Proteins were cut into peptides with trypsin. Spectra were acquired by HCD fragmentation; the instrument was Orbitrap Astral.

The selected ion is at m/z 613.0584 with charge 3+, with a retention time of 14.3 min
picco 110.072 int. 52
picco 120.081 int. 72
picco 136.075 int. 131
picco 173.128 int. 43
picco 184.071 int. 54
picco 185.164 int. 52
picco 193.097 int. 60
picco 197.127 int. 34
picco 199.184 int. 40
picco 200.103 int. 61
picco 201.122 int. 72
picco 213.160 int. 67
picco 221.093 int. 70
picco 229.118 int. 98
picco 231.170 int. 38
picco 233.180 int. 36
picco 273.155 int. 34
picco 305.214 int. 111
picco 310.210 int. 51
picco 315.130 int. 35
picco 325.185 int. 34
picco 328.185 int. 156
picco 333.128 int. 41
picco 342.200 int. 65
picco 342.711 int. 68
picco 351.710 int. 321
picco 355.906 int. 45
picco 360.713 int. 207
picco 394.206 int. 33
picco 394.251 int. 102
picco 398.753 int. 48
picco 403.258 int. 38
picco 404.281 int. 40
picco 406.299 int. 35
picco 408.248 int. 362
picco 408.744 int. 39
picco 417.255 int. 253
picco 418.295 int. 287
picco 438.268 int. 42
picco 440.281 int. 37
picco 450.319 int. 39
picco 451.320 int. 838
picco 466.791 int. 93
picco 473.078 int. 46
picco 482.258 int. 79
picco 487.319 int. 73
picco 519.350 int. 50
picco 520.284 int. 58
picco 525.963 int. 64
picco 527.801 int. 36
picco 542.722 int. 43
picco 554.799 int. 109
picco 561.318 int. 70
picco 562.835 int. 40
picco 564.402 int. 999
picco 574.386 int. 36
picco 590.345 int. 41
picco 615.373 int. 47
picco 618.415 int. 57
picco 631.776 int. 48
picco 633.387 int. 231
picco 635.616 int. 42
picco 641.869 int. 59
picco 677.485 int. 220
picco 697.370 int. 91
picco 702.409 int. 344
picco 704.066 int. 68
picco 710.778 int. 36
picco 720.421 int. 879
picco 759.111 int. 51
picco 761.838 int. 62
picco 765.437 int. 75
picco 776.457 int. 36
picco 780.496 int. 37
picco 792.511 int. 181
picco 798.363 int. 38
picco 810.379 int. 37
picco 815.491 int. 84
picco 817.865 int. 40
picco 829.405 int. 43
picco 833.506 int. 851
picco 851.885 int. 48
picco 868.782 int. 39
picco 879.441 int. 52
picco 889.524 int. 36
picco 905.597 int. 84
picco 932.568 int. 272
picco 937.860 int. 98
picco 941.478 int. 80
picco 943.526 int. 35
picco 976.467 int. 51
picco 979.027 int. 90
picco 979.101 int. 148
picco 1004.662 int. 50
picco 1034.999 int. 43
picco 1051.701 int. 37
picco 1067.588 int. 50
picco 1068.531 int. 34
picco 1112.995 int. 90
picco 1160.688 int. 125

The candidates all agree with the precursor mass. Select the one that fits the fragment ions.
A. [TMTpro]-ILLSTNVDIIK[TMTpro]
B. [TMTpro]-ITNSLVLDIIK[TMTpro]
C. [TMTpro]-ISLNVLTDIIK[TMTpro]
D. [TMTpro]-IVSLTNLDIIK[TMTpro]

Result: B, [TMTpro]-ITNSLVLDIIK[TMTpro]. Matching b and y ions: 6 for A, 13 for B, 7 for C and 8 for D.

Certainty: 99%
Assigned peaks:
451.320	y1
564.402	y2
677.485	y3
792.511	y4
905.597	y5
1004.662	y6
440.281	y9^3+
418.295	b1
519.350	b2
633.387	b3
720.421	b4
833.506	b5
932.568	b6
1160.688	b8
615.373	b3-H2O
702.409	b4-H2O
815.491	b5-H2O
173.128	int SL-CO
185.164	int LV-CO
201.122	int SL
213.160	int LV
229.118	int LD
328.185	int VLD
342.200	int LDI
305.214	cleaved tag